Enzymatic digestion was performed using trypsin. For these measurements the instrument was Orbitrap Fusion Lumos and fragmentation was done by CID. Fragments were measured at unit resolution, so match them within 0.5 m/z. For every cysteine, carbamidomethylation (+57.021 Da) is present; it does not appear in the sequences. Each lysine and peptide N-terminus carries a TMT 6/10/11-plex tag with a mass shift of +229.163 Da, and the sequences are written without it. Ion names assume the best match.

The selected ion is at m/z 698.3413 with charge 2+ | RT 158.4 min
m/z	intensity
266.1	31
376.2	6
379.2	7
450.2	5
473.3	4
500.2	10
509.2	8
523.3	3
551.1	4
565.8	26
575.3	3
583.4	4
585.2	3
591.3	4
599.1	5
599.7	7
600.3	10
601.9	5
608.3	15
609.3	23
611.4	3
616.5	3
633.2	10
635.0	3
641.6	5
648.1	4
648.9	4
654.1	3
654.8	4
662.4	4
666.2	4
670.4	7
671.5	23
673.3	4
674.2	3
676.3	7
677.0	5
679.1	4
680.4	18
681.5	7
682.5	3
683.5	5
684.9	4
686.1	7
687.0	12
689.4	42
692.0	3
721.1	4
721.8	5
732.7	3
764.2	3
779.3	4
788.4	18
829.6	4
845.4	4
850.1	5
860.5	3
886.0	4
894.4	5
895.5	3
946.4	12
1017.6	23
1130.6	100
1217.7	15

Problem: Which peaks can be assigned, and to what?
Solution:
266.1 y2 +SC
379.2 y3 +I
450.2 y4 +A
608.3 y6 +GT
788.4 b5
845.4 b6 +G
946.4 b7 +T
1017.6 b8 +A
1130.6 b9 +I
1217.7 b10 +S

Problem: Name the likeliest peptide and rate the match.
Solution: ALCDVGTAISC
Posterior probability: 99%
Next best: nothing close

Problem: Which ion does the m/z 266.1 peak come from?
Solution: The m/z 266.1 peak is y2, meaning the last 2 residues (SC), charge 1+.

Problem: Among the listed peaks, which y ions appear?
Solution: y2, y3, y4 and y6.